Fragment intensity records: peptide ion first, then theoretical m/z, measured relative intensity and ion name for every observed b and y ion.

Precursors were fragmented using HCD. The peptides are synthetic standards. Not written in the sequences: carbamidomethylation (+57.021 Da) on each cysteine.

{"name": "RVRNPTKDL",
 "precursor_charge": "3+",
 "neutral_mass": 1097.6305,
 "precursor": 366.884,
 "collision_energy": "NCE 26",
 "productMz": [132.102,206.643,247.129,256.177,263.664,287.166,362.714,375.224,412.278,426.762,471.772,476.271,484.275,526.321,573.324],
 "h": [0.19,0.06,0.09,0.02,0.09,0.03,0.12,0.03,0.02,0.75,0.02,0.11,1.00,0.02,0.05],
 "annotation": ["y1","b3++","y2","b2","b4++","y5++","b6++","y3","b3","b7++","y8++","y4","b8++","b4","y5"]}

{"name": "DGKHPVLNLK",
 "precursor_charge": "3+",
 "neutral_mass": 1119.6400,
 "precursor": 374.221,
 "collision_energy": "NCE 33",
 "productMz": [147.113,173.056,219.608,244.166,260.197,268.135,301.151,317.669,342.226,374.211,410.756,431.233,438.210,487.324,503.314,535.262,586.392,634.331,683.445,747.415,861.458],
 "h": [1.00,0.03,0.11,0.08,0.31,0.02,0.04,0.08,0.53,0.13,0.15,0.04,0.14,0.56,0.15,0.02,0.31,0.09,0.34,0.05,0.04],
 "annotation": ["y1","b2","b4++","y4++","y2","b5++","b3","b6++","y6++","b7++","y7++","b8++","b4","y4","y9++","b5","y5","b6","y6","b7","b8"]}

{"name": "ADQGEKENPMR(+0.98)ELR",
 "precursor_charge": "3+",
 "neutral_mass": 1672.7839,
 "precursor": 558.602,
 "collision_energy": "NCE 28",
 "productMz": [175.119,187.071,288.203,315.130,372.151,401.716,417.246,436.691,485.217,501.194,574.331,587.306,651.827,680.338,705.371,744.367,758.332,801.881,802.424,872.374,916.467,1045.510],
 "h": [0.18,0.46,0.33,0.15,0.03,0.90,0.51,0.20,0.25,0.10,0.92,0.19,0.25,1.00,0.28,0.41,0.16,0.22,0.46,0.74,0.10,0.08],
 "annotation": ["y1","b2","y2","b3","b4","y6++","y3","b8++","b9++","b5","y4","y9++","y10++","y11++","y5","y12++","b7","y13++","y6","b8","y7","y8"]}

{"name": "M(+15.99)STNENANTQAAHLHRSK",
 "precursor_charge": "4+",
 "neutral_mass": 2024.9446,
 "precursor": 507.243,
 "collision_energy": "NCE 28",
 "productMz": [147.113,235.075,390.246,424.746,450.165,460.265,524.294,527.305,574.818,579.208,631.839,640.389,667.358,693.251,724.379,764.288,777.448,848.485,919.522],
 "h": [0.08,0.14,0.06,0.10,0.13,0.36,0.32,0.12,0.67,0.30,1.00,0.09,0.35,0.24,0.09,0.08,0.06,0.06,0.06],
 "annotation": ["y1","b2","y3","y7++","b4","y8++","y9++","y4","y10++","b5","y11++","y5","y12++","b6","y13++","b7","y6","y7","y8"]}

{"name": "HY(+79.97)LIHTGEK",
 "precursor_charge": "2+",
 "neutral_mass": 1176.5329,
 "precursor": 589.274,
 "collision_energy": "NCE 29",
 "productMz": [147.113,276.155,333.177,372.665,381.096,423.189,434.225,451.700,494.180,516.221,520.744,571.283,607.264,684.367,744.323,797.452,845.371,1031.435,1040.481],
 "h": [0.17,0.04,0.27,0.10,0.45,0.13,0.44,0.13,0.19,1.00,0.14,0.46,0.33,0.12,0.28,0.43,0.04,0.16,0.61],
 "annotation": ["y1","y2","y3","b5++","b2","b6++","y4","b7++","b3","b8++","y8++","y5","b4","y6","b5","y7","b6","b8","y8"]}

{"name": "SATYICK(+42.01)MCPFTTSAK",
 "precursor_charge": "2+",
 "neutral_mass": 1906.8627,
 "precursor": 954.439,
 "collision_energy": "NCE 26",
 "productMz": [147.113,218.150,260.124,305.182,406.230,423.187,507.277,536.271,654.346,686.807,696.302,743.349,751.398,824.880,866.408,875.404,911.429,997.448,1042.470,1157.479,1212.575,1372.606,1485.690,1648.753],
 "h": [0.02,0.03,0.19,0.13,0.14,0.24,0.13,0.11,0.03,0.29,0.03,0.15,0.52,0.09,0.11,0.03,0.56,0.04,0.53,0.05,0.37,1.00,0.33,0.03],
 "annotation": ["y1","y2","b3","y3","y4","b4","y5","b5","y6","y11++","b6","y12++","y7","y13++","b7","y14++","y8","b8","y9","b9","y10","y11","y12","y13"]}

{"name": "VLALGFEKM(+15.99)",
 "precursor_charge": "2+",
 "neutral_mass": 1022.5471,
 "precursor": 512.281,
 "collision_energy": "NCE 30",
 "productMz": [166.053,213.160,284.197,294.148,370.686,397.281,406.205,423.191,462.747,570.259,627.281,740.365,811.402,924.486],
 "h": [0.07,0.96,0.66,0.25,0.06,0.04,0.02,0.12,0.03,0.10,0.72,0.40,1.00,0.13],
 "annotation": ["y1","b2","b3","y2","y6++","b4","y7++","y3","y8++","y4","y5","y6","y7","y8"]}

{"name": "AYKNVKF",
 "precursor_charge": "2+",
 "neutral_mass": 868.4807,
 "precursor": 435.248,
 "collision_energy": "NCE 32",
 "productMz": [166.086,235.108,294.181,318.197,352.708,363.203,393.250,399.729,477.246,507.293,576.314,635.388,704.409,798.451],
 "h": [0.87,0.17,0.66,0.20,0.03,0.12,0.12,0.32,0.47,0.40,0.40,1.00,0.03,0.17],
 "annotation": ["y1","b2","y2","y5++","b6++","b3","y3","y6++","b4","y4","b5","y5","b6","y6"]}

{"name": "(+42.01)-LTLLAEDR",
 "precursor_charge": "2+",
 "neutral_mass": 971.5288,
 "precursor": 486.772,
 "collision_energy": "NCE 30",
 "productMz": [175.119,257.150,290.146,370.234,419.188,483.318,490.226,603.310,716.394,817.441],
 "h": [0.18,0.29,0.15,0.23,0.16,0.03,0.75,1.00,0.22,0.16],
 "annotation": ["y1","b2","y2","b3","y3","b4","y4","y5","y6","y7"]}

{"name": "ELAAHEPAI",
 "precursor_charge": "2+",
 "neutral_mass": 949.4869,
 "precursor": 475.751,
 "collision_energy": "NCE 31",
 "productMz": [132.102,203.139,243.134,300.192,314.171,326.158,374.685,410.203,411.229,429.234,522.267,566.293,637.330,651.310,708.367,748.362,819.400],
 "h": [1.00,0.24,0.03,0.23,0.11,0.07,0.06,0.07,0.03,0.06,0.33,0.16,0.16,1.00,0.04,0.34,0.69],
 "annotation": ["y1","y2","b2","y3","b3","b6++","b7++","b8++","y8++","y4","b5","y5","y6","b6","y7","b7","b8"]}